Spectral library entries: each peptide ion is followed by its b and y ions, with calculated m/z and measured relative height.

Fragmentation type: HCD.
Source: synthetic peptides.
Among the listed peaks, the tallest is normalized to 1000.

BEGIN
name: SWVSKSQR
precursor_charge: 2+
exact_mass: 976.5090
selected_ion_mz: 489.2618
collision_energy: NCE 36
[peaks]
175.119 (250) "y1"
259.656 (20) "y4(2+)"
274.119 (730) "b2"
303.178 (110) "y2"
352.706 (100) "y6(2+)"
373.187 (40) "b3"
390.210 (200) "y3"
445.746 (30) "y7(2+)"
518.305 (180) "y4"
588.314 (80) "b5"
605.337 (1000) "y5"
704.405 (970) "y6"
END

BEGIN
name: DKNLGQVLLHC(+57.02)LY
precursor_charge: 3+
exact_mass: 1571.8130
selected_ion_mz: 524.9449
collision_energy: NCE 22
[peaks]
182.081 (570) "y1"
244.129 (20) "b2"
295.165 (10) "y2"
328.672 (160) "b6(2+)"
378.206 (130) "b7(2+)"
409.715 (90) "y6(2+)"
434.748 (60) "b8(2+)"
455.196 (10) "y3"
459.249 (50) "y7(2+)"
471.256 (20) "b4"
528.278 (40) "b5"
559.819 (20) "b10(2+)"
592.255 (50) "y4"
639.835 (290) "b11(2+)"
656.336 (210) "b6"
696.377 (1000) "b12(2+)"
705.339 (200) "y5"
755.405 (140) "b7"
818.423 (190) "y6"
868.489 (20) "b8"
917.491 (80) "y7"
END

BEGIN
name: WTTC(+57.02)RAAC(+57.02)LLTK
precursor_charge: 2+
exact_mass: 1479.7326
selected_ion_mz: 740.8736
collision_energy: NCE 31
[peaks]
147.113 (450) "y1"
248.160 (1000) "y2"
288.134 (90) "b2"
361.245 (310) "y3"
424.198 (20) "b7(2+)"
474.329 (90) "y4"
504.213 (400) "b8(2+)"
560.755 (270) "b9(2+)"
597.310 (110) "y10(2+)"
617.297 (80) "b10(2+)"
634.359 (90) "y5"
647.834 (200) "y11(2+)"
667.821 (100) "b11(2+)"
705.314 (80) "b5"
776.433 (40) "y7"
847.388 (180) "b7"
932.535 (30) "y8"
1007.419 (320) "b8"
1120.503 (600) "b9"
1193.613 (140) "y10"
1233.587 (830) "b10"
1294.661 (50) "y11"
1334.634 (250) "b11"
END